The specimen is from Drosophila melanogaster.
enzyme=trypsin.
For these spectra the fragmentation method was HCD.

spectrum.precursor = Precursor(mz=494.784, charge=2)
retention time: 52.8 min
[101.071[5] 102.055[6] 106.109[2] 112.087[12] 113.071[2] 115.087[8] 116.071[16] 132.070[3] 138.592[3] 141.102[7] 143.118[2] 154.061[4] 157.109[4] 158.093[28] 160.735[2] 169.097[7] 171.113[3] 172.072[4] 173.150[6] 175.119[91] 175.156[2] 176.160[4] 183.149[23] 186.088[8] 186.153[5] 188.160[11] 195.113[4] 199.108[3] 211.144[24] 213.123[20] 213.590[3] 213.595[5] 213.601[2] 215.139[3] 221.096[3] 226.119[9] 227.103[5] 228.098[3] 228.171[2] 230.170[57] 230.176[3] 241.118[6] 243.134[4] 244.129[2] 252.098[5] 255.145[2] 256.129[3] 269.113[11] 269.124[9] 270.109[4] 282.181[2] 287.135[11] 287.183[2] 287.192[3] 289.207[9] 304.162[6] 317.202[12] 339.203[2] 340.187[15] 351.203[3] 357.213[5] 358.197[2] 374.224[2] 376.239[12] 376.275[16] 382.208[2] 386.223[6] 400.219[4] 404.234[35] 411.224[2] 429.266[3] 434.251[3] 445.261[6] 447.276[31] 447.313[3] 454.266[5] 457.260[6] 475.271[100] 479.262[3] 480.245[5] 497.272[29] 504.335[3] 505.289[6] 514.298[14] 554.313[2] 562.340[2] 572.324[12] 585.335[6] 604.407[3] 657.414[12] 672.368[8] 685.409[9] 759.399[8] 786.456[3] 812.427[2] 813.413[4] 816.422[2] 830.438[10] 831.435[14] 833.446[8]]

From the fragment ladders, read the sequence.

Taking the precursor at m/z 494.784 with its charge of 2+, we get a neutral mass of 987.553 Da.

y-ion series, C-terminus onward, starting at 19.018 (water plus a proton):
y1 175.119: +156.101 = R
y2 304.162: +129.043 = E
y4 514.298: +210.136 = a gap consistent with L/I + P
y5 585.335: +71.037 = A
y6 672.368: +87.033 = S
Intact peptide (MH+) less the final y ion: 316.19 = S with the terminal +229.16

Reading from the N-terminal end, the b series starts at a proton (1.007):
b1 317.202: +316.195 = S with the terminal +229.16
b2 404.234: +87.032 = S
b3 475.271: +71.037 = A
b4 572.324: +97.053 = P
b5 685.409: +113.085 = L/I
How far from the last b ion to MH+ minus water? 285.14 = a gap consistent with E + R, or V + W

Peptide match [TMT6plex]-SSAPLER; calc. mass 987.555 Da. The masses do not tell L from I, so that choice is not read from the ladders.

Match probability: 99%
What each peak is:
mz,ion
475.27,b3
175.12,y1
230.17,tag ion
404.23,b2
447.28,a3
497.27,y4-NH3
158.09,y1-NH3
211.14,PL internal
183.15,PL-CO internal
340.19,PLE internal
514.30,y4
572.32,b4
376.24,a2
317.20,b1
112.09,imm(R-NH3)
657.41,a5
287.14,y2-NH3
685.41,b5
289.21,a1
672.37,y6
169.10,AP internal
141.10,AP-CO internal
304.16,y2
457.26,b3-H2O
102.06,imm(E)
585.34,y5
386.22,b2-H2O
400.22,y3-NH3
243.13,LE internal
157.11,y1-H2O
256.13,SAP internal
215.14,LE-CO internal
411.22,APLE internal
554.31,b4-H2O
282.18,APL internal